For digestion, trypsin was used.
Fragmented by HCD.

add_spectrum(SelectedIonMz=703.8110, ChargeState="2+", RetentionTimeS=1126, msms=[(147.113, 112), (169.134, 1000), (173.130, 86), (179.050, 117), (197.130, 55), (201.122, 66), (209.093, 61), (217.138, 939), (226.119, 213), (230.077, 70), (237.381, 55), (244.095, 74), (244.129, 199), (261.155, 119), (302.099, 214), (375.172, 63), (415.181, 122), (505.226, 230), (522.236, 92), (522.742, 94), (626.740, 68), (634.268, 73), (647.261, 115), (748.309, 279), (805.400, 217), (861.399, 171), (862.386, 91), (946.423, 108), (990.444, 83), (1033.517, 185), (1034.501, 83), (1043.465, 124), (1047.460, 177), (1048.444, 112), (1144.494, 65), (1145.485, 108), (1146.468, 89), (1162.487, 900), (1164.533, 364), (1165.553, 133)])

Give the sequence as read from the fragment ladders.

Precursor neutral mass is 1405.607 Da (m/z 703.8110, charge state 2+).

In the y series, reading runs from the C-terminus and begins at water plus a proton (19.018):
y1 147.113: +128.095 = K
y2 261.155: +114.042 = N
y4 505.226: +244.071 = tentatively D + E, or M(+15.99) + P, order unknown
y5 634.268: +129.042 = E
y6 748.309: +114.041 = N
y7 861.399: +113.090 = L/I
y8 990.444: +129.045 = E
y9 1047.460: +57.016 = G
y10 1162.487: +115.027 = perhaps D
Remainder from the last y ion to MH+: 244.13 = tentatively F + P, or L/I + M, order unknown

Partial sequence: [gap 244.13][gap 115.027]GELNE[gap 244.071]NK. L = Leu or Ile.

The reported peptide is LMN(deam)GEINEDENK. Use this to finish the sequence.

Gap 244.13 -> LM (244.125)
Gap 115.027 -> N(deam) (115.027)
Gap 244.071 -> DE (244.070)
Whole peptide: calculated 1405.603 Da, measured 1405.607.

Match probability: 99%
Fragment ions: y1 (147.113), a2 (217.138), internal NE (244.095), y2-NH3 (244.129), y2 (261.155), internal N(deam)GE (302.099), internal N(deam)GEI (415.181), y4 (505.226), y5 (634.268), y11^2 (647.261), y6 (748.309), y7 (861.399), y8 (990.444), y9 (1047.460), y10-H2O (1144.494), b10 (1146.468), y10 (1162.487)